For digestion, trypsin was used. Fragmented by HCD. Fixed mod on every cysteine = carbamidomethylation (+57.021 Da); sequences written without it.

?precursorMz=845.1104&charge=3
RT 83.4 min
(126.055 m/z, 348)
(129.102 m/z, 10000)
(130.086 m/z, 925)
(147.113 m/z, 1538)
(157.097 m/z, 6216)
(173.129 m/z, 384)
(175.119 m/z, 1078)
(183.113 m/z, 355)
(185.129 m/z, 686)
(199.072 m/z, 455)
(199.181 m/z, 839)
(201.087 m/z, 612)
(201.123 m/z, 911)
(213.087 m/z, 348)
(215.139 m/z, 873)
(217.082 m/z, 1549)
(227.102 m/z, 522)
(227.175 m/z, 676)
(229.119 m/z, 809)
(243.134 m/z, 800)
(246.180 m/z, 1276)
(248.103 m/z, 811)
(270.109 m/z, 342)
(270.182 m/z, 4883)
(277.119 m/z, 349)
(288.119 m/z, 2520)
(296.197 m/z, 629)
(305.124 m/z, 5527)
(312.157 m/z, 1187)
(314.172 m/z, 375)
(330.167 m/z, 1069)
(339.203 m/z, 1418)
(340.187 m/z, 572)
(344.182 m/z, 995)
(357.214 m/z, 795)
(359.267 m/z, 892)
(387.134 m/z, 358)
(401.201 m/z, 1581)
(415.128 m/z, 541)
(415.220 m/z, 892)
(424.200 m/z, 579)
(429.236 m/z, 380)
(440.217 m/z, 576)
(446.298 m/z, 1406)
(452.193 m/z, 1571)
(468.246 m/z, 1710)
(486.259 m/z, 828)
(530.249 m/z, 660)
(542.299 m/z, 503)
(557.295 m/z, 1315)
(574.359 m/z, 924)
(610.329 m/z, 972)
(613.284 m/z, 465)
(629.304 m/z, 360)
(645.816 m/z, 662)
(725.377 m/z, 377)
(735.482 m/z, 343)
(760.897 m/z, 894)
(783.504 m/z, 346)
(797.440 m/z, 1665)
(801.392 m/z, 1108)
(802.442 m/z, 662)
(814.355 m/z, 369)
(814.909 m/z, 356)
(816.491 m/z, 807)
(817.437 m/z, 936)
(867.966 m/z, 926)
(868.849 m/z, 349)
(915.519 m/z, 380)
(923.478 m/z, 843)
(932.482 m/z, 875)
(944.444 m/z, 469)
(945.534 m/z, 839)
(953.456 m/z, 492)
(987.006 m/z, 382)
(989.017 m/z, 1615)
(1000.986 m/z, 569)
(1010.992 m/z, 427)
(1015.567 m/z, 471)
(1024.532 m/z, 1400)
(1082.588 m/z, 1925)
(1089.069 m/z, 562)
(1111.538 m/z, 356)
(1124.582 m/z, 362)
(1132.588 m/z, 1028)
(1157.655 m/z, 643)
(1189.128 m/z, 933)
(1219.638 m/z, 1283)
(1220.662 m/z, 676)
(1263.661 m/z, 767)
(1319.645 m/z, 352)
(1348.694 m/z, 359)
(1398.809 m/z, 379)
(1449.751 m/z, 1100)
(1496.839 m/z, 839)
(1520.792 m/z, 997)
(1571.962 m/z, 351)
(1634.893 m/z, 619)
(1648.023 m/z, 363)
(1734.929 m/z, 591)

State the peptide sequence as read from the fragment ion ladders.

Neutral precursor mass: 2532.309 Da, from m/z 845.1104 at charge 3+.

y ions, from the C-terminus, starting at water plus a proton (19.018):
y1 147.113: +128.095 = K
y2 246.180: +99.067 = V
y3 359.267: +113.087 = L/I
y4 446.298: +87.031 = S
y5 574.359: +128.061 = Q
y7 816.491: +242.132 = possibly E + L/I, or K + N (order not shown)
y8 945.534: +129.043 = E
y9 1082.588: +137.054 = H
y10 1219.638: +137.050 = H
y11 1348.694: +129.056 = E
y12 1449.751: +101.057 = T
y13 1520.792: +71.041 = A
y15 1734.929: +214.137 = possibly L/I + T (order not shown)
MH+ - last y ion: 798.39 = residues left unassigned

From a start of one proton (1.007), the b ions read from the N-terminal end:
b ion 157.097: +156.090 = possibly R, or G + V (order not shown)
b ion 270.182: +113.085 = L/I
b ion 357.214: +87.032 = S
b ion 486.259: +129.045 = E
b ion 557.295: +71.036 = A

The complement of y 1734.929 lies 242.10 from b 557.295: possibly N + Q (order not shown)

The steps fix [gap 156.090]LSEA[gap 242.10][gap 214.137]ATEHHE[gap 242.132]QSLVK, where a mass stands for residues that they leave open. Each L may be isoleucine.

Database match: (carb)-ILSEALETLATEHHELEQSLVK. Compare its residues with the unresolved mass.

(carb)-I accounts for the 156.090 gap (calc. 156.090).
LE accounts for the 242.10 gap (calc. 242.127).
TL accounts for the 214.137 gap (calc. 214.132).
LE accounts for the 242.132 gap (calc. 242.127).
The peptide's calculated mass is 2532.307 Da.

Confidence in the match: almost certain
Annotation:
129.102 a1+
130.086 y1-NH3+
147.113 y1+
157.097 b1+
173.129 LS-CO internal
183.113 LS-H2O internal
185.129 AL internal
199.072 SE-H2O internal
201.087 EA internal
201.123 LS internal
215.139 y4-NH3++
217.082 SE internal
243.134 LE internal
246.180 y2+
270.109 SEA-H2O internal
270.182 b2+
288.119 SEA internal
312.157 LSE-H2O internal
314.172 EAL internal
330.167 LSE internal
339.203 b3-H2O+
344.182 LET internal
357.214 b3+
359.267 y3+
415.220 ALET internal
446.298 y4+
468.246 b4-H2O+
486.259 b4+
557.295 b5+
574.359 y5+
610.329 y10++
725.377 y12++
760.897 y13++
816.491 y7+
817.437 y14++
867.966 y15++
923.478 y16-H2O++
932.482 y16++
945.534 y8+
989.017 y17++
1024.532 y18++
1082.588 y9+
1089.069 y19++
1132.588 y20++
1189.128 y21++
1219.638 y10+
1348.694 y11+
1449.751 y12+
1520.792 y13+
1734.929 y15+